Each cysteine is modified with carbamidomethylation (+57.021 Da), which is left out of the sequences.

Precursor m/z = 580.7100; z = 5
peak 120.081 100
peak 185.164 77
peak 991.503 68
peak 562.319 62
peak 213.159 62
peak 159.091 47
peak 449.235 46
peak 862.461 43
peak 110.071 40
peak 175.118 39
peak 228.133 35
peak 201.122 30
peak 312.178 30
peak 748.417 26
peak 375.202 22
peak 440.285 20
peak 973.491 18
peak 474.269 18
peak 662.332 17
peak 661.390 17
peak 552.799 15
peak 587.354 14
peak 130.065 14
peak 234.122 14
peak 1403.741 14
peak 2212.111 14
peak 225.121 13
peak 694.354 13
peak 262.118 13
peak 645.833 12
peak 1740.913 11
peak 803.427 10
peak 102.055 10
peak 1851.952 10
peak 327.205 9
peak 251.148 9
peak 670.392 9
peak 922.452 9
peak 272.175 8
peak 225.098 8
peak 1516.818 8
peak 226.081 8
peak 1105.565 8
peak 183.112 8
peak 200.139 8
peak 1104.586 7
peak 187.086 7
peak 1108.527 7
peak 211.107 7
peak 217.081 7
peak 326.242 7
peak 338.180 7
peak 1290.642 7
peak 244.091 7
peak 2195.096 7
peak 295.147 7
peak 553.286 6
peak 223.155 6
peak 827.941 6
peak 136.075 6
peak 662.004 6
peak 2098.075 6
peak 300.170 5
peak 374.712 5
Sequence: IVINFTDLNESHLLWIENSVLHHR - 0.99
PTMs: none; Formula: C132H203N37O37; Cleavages seen: 19 of 23; Residues whose order the peaks leave open: I1-V2, N9-E10, S11-L13
Fragment annotation:
102.06	imm. E
110.07	imm. H
120.08	imm. F
159.09	imm. W
175.12	y1+
185.16	a2+
200.14	int IN-CO
213.16	b2+
217.08	int TD
223.16	int HL-CO
225.10	int SH
225.12	y3++
226.08	int NE-H2O
228.13	int IN
234.12	int NF-CO
244.09	int NE
251.15	int HL
262.12	int NF
272.18	int LW-CO
295.15	y2-NH3+
300.17	int LW
312.18	y2+
326.24	b3+
338.18	int SHL
374.71	y6++
375.20	int INF
440.29	b4+
449.24	y3+
474.27	int VINF
552.80	y9++
562.32	y4+
587.35	b5+
645.83	y10++
661.39	y5+
662.00	y16+++
670.39	b6-H2O+
748.42	y6+
803.43	b7+
862.46	y7+
973.49	y8-H2O+
991.50	y8+
1104.59	y9+
1403.74	y11+
1740.91	y14+
1851.95	y15-H2O+
2195.10	y18-NH3+
2212.11	y18+

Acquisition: Peptides were generated by digestion with trypsin. The mass spectrometer was Q Exactive. Peaks come from MaxQuant's processed lists, in which most multiply charged fragments are given as 1+.